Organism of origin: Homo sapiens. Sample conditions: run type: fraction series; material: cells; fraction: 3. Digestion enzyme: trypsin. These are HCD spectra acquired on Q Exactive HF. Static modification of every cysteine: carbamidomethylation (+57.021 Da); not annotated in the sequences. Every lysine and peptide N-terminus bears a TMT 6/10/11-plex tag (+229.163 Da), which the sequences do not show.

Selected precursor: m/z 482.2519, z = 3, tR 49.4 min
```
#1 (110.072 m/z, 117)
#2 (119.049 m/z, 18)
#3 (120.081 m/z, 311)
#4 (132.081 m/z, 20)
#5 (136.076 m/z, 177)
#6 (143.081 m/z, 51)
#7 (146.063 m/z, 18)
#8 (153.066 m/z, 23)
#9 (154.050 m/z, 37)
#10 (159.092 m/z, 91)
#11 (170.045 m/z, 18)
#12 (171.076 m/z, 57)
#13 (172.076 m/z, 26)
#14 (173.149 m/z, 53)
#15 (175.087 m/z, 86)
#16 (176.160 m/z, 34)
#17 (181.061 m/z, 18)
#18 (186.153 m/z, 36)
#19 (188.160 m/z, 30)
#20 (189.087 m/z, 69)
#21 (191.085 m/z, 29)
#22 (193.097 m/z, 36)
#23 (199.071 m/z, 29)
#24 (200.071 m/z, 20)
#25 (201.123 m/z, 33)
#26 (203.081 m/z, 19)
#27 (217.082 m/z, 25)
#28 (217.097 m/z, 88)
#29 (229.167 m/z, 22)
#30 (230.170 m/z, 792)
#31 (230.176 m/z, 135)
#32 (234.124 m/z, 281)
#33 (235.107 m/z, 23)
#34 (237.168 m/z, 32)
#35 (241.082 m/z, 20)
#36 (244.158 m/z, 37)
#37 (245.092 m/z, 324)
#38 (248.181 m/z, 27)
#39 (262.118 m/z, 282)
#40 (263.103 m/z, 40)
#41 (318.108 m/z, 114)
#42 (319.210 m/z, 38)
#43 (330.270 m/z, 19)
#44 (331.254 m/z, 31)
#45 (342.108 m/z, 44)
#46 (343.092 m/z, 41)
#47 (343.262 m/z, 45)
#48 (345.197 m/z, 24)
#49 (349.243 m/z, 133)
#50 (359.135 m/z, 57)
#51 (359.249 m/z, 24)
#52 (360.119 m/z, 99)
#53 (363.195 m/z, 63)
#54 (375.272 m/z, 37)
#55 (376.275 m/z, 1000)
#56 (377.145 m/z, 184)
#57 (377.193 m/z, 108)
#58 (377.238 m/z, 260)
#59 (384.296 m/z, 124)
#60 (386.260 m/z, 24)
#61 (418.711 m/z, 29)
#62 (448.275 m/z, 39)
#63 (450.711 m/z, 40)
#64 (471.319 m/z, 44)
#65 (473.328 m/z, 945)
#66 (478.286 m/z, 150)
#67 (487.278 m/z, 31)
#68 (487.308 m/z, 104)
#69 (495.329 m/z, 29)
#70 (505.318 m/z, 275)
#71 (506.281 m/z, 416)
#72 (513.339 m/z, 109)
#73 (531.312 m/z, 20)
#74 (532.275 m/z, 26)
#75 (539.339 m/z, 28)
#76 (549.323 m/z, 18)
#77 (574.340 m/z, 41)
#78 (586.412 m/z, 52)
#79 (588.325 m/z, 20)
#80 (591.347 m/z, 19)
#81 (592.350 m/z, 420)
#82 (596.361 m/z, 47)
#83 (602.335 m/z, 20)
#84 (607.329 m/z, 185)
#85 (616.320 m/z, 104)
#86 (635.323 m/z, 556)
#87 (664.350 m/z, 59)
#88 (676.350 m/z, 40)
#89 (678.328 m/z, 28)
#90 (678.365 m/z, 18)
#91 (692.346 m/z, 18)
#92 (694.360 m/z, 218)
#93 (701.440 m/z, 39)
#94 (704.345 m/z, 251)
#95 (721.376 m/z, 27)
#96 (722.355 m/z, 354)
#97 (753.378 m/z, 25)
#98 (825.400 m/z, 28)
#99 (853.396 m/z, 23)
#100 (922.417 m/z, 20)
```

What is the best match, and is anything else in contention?
FEESMSEK
Chance of being right: 99%

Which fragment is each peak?
120.081 = Imm-F | 189.087 = internal ES-CO | 199.071 = internal ES-H2O | 217.082 = internal ES | 230.170 = whole tag | 244.158 = y2-H2O++ | 349.243 = a1 | 359.249 = y1-NH3 | 376.275 = y1 | 377.238 = b1 | 478.286 = a2 | 487.308 = y2-H2O | 505.318 = y2 | 506.281 = b2 | 574.340 = y3-H2O | 592.350 = y3 | 607.329 = a3 | 635.323 = b3 | 694.360 = a4 | 704.345 = b4-H2O | 722.355 = b4 | 825.400 = a5 | 853.396 = b5 | 922.417 = b6-H2O

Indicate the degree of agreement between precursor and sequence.
Calculated m/z: 482.2513; error: +1.2 ppm.

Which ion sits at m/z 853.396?
Peak m/z 853.396 -> b5: the first 5 residues (FEESM), charge 1+.

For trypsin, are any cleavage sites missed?
None present.